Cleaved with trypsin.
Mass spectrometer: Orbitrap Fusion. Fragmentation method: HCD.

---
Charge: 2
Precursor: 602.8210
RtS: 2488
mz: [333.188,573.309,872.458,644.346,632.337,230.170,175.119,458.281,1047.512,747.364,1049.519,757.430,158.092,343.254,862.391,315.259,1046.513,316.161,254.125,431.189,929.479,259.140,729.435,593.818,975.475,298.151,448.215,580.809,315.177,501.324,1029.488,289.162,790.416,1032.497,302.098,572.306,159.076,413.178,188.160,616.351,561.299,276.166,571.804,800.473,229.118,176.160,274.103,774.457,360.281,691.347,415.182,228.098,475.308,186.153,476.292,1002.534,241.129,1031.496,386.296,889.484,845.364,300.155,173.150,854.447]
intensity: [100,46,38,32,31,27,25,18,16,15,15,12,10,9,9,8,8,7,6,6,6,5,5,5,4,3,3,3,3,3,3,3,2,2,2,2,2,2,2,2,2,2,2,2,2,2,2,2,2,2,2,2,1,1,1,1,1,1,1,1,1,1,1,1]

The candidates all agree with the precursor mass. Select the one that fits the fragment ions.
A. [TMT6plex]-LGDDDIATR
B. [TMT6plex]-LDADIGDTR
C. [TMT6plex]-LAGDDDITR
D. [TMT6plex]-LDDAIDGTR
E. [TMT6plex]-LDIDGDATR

Final answer: D, [TMT6plex]-LDDAIDGTR. Tally of matched b and y ions: 5 for A, 11 for B, 5 for C, 15 for D and 7 for E.

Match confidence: near certain, 99%
Ion assignments:
m/z 158.09: y1-NH3+
m/z 159.08: GT internal
m/z 175.12: y1+
m/z 229.12: ID internal
m/z 230.17: tag ion
m/z 259.14: y2-NH3+
m/z 274.10: DGT internal
m/z 276.17: y2+
m/z 300.16: DAI internal
m/z 302.10: DDA internal
m/z 315.18: y3-H2O+
m/z 315.26: a1+
m/z 316.16: y3-NH3+
m/z 333.19: y3+
m/z 343.25: b1+
m/z 415.18: DDAI internal
m/z 431.19: y4-NH3+
m/z 448.22: y4+
m/z 458.28: b2+
m/z 561.30: y5+
m/z 573.31: b3+
m/z 593.82: precursor-H2O++
m/z 616.35: a4+
m/z 632.34: y6+
m/z 644.35: b4+
m/z 729.44: a5+
m/z 747.36: y7+
m/z 757.43: b5+
m/z 845.36: y8-NH3+
m/z 854.45: b6-H2O+
m/z 862.39: y8+
m/z 872.46: b6+
m/z 929.48: b7+